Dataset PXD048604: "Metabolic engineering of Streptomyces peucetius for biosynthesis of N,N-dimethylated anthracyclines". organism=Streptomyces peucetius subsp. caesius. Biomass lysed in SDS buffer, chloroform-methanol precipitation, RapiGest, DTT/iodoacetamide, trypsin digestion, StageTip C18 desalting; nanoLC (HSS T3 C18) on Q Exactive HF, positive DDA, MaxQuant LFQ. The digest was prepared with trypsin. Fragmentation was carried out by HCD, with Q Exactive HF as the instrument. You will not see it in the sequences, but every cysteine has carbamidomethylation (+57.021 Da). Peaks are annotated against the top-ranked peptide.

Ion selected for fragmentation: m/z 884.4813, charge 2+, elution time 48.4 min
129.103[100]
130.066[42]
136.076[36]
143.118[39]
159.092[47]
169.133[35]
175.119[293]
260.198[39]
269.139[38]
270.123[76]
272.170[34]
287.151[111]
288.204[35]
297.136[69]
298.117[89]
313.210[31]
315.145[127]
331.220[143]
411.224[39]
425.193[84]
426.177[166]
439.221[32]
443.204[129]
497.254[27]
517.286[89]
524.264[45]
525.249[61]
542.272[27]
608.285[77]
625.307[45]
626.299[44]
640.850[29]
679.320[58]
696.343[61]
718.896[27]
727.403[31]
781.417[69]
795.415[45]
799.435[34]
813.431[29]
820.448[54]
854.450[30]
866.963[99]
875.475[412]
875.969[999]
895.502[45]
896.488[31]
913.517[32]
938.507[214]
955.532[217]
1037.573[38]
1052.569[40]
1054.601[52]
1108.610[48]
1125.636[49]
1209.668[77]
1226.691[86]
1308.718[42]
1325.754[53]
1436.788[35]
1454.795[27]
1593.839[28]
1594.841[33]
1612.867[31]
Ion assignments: 175.12 [y1], 331.22 [y2], 517.29 [y4], 955.53 [y8], 1054.60 [y9], 1125.64 [y10], 1226.69 [y11], 1325.75 [y12], 727.40 [y13^2], 820.45 [y14^2], 315.15 [b2], 443.20 [b3], 542.27 [b4], 813.43 [b7], 1593.84 [b14], 313.21 [y2-H2O], 938.51 [y8-NH3], 1037.57 [y9-NH3], 1108.61 [y10-NH3], 1209.67 [y11-NH3], 1436.79 [y13-NH3], 718.90 [y13-NH3^2], 297.14 [b2-H2O], 298.12 [b2-NH3], 425.19 [b3-H2O], 426.18 [b3-NH3], 524.26 [b4-H2O], 525.25 [b4-NH3], 625.31 [b5-H2O], 626.30 [b5-NH3], 696.34 [b6-H2O], 795.42 [b7-H2O], 287.15 [a2], 875.48 [parent-H2O^2], 875.97 [parent-NH3^2], 159.09 [W immonium], 1594.84 [b14 iso1]
Likeliest peptide: QWQVTAVPVLEGERR (99%)
Modifications: none
Chemical formula: C78H126N24O23
Precursor mass error: +3.0 ppm
Matched intensity: 78%
Backbone bonds with an ion: 10 of 14
Precursor neutral mass: 1766.948 Da
Residues whose order the peaks leave open: P8-E11, G12-E13